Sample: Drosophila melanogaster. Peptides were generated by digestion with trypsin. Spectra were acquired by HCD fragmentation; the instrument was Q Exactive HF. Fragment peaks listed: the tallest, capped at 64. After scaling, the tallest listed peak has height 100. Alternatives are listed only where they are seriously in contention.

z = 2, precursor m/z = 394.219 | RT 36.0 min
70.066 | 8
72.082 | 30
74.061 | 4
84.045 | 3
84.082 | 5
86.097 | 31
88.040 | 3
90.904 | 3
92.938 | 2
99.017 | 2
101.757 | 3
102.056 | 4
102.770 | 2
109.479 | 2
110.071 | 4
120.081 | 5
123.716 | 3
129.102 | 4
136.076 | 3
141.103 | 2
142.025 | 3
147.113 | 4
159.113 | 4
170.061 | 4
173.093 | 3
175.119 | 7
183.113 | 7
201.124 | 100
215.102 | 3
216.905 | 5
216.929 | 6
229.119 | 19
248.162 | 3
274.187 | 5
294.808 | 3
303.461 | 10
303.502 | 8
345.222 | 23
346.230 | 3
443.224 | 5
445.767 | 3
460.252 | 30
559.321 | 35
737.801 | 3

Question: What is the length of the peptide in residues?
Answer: Residues: 7.

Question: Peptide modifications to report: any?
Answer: No modifications to list.

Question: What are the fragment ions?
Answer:
- 175.12: y1
- 345.22: y3
- 460.25: y4
- 559.32: y5
- 229.12: b2
- 443.22: y4-17
- 102.06: a1
- 201.12: a2
- 215.10: int(VD)
- 72.08: immonium V
- 84.05: immonium E-18
- 86.10: immonium L/I
- 88.04: immonium D

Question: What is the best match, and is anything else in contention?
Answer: EVVDGLR
ID confidence: 90%

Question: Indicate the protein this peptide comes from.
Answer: Protein male-specific lethal-3 (msl-3, P50536), residues 286 to 292.

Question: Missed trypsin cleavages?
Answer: None present.

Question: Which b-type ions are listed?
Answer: b2.